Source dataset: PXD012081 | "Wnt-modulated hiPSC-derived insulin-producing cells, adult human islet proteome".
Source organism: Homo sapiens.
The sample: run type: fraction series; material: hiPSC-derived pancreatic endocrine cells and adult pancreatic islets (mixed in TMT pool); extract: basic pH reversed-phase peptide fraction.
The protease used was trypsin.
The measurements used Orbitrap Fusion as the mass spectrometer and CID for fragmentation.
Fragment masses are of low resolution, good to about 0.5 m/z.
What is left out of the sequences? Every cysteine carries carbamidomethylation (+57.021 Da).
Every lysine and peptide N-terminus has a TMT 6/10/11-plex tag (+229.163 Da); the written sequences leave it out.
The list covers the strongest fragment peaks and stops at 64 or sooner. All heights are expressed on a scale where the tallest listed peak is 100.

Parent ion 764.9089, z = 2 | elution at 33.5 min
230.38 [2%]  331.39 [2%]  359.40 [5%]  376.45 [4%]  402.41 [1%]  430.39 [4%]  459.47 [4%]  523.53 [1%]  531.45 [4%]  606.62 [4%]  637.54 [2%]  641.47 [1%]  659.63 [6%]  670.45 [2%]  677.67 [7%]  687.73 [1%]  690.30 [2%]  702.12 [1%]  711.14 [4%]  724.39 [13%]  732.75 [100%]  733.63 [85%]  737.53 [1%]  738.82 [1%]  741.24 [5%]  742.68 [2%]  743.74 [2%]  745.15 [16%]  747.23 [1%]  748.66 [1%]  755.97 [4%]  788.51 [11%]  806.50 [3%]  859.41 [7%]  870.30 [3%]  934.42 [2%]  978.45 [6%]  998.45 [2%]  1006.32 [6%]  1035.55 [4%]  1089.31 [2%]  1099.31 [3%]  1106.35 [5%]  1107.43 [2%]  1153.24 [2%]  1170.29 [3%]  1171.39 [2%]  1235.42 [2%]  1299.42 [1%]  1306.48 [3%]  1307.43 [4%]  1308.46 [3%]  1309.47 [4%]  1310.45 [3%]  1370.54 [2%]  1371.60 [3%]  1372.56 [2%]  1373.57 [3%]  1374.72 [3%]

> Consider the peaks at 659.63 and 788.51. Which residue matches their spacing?
Delta = 128.88; match: glutamate (E) (residue mass 129.04).

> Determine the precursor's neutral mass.
By the relation M = (m/z − 1.00728) × 2, M is 1527.803 Da.

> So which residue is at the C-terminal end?
K, that is, lysine.

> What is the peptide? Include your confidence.
EATQEAFM(ox)K 0.99

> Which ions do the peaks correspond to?
y1 = 376.45, b2 = 430.39, y2 = 523.53, b3 = 531.45, b4 = 659.63, y3 = 670.45, y4-NH3 = 724.39, b5 = 788.51, b6 = 859.41

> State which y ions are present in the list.
y1, y2 and y3.

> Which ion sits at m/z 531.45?
The signal at m/z 531.45 is annotated b3: the first 3 residues (EAT), charge 1+.

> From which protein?
Fructose-bisphosphate aldolase B (ALDOB, P05062), residues 322 to 330.